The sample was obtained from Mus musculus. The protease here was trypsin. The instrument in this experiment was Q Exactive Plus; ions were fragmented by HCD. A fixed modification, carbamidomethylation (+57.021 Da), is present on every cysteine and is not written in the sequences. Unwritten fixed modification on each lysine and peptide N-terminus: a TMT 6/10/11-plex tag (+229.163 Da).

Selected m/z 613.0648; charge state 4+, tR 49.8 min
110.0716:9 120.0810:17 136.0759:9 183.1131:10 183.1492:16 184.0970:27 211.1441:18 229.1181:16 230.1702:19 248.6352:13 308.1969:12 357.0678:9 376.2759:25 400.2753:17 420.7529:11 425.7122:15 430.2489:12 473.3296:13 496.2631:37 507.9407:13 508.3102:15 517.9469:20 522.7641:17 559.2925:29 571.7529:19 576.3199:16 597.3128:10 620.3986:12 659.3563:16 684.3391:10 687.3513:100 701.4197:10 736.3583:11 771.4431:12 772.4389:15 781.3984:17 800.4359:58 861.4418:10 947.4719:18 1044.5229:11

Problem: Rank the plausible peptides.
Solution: AEEQLPPLLSPPS(ph)PSTPHSR
Estimated confidence: 99%

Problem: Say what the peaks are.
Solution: {"110.07": "imm. H", "183.15": "int(LP-CO)", "211.14": "int(LP)", "230.17": "tag ion", "248.64": "y4(2+)", "308.20": "int(LPP)", "425.71": "y8-H3PO4(2+)", "430.25": "b2", "496.26": "y4", "508.31": "int(PPLLS)", "522.76": "y10-H3PO4(2+)", "559.29": "b3", "571.75": "y10(2+)", "597.31": "y5", "659.36": "a4", "684.34": "y6", "687.35": "b4", "772.44": "a5", "781.40": "y7", "800.44": "b5", "947.47": "y9-H3PO4", "1044.52": "y10-H3PO4"}

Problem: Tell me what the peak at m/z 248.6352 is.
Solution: m/z 248.6352: y4(2+), the last 4 residues (PHSR), charge 2+.

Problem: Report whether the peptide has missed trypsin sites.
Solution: Missed cleavages: none.